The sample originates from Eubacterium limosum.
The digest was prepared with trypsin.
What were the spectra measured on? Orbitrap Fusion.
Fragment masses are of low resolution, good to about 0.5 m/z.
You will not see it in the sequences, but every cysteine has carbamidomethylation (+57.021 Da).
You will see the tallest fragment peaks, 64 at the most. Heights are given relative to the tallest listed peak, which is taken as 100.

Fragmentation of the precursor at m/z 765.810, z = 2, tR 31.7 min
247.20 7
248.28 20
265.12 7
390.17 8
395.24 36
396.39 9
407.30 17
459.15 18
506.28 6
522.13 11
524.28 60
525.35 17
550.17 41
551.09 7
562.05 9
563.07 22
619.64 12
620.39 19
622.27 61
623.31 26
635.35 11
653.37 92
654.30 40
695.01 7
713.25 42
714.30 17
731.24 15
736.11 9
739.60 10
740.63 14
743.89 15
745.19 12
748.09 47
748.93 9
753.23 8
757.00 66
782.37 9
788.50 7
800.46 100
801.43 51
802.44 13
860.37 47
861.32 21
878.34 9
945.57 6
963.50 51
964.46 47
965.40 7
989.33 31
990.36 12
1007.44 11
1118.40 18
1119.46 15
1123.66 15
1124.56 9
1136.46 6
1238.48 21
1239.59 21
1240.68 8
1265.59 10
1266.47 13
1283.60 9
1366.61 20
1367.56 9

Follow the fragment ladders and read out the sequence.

The precursor at m/z 765.810, charge 2+, has a neutral mass of 1529.605 Da.

Here is the y series, read from the C-terminus and starting from water plus a proton (19.018):
y2 248.28: +229.26 = a mass that would fit D + N, or K/Q + T
y3 395.24: +146.96 = F
y4 524.28: +129.04 = E
y5 653.37: +129.09 = E
y6 800.46: +147.09 = F
y7 963.50: +163.04 = Y
y8 1123.66: +160.16 = C(+57.02)
y9 1238.48: +114.82 = D
Step from the last y ion to MH+: 292.13 = a mass that would fit E + Y

Starting from a proton (1.007), the b series reads from the N-terminus:
b 731.24: +730.23 = unidentified residues
b 878.34: +147.10 = F
b 1007.44: +129.10 = E
b 1136.46: +129.02 = E
b 1283.60: +147.14 = F
The whole peptide (MH+ - H2O) lies 229.00 above the last b ion, matching a mass that would fit D + N, or K/Q + T

Putting the steps together: [292.13 Da]DCYFEEF[229.26 Da]. This is not a full sequence.

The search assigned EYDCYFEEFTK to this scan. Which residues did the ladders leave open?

The gap of 292.13 is EY, calculated 292.106.
The gap of 229.26 is TK, calculated 229.143.
The whole peptide comes to 1529.602 Da, against 1529.605 measured.

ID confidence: very high
What each peak is: y(6) (800.46), y(5) (653.37), prec-H2O++ (757.00), y(4) (524.28), y(6) iso1 (801.43), y(7) (963.50), b(6)-H2O (860.37), b(5)-H2O (713.25), b(4)-H2O (550.17), y(5) iso1 (654.30), y(3) (395.24), b(7)-H2O (989.33), b(6)-H2O iso1 (861.32), y(9) (1238.48), b(10)-H2O (1366.61), y(2) (248.28), b(8)-H2O (1118.40), b(5)-H2O iso1 (714.30), y(4) iso1 (525.35), b(8)-H2O iso1 (1119.46), b(5) (731.24), y(8) (1123.66), b(7)-H2O iso1 (990.36), b(7) (1007.44), y(5)-H2O (635.35), b(9)-H2O (1265.59), y(8) iso1 (1124.56), y(3) iso1 (396.39), b(10)-H2O iso1 (1367.56), b(6) (878.34), b(9) (1283.60), b(3)-H2O (390.17), b(4)-H2O iso1 (551.09), a(2) (265.12), y(4)-H2O (506.28), b(8) (1136.46), y(7)-H2O (945.57)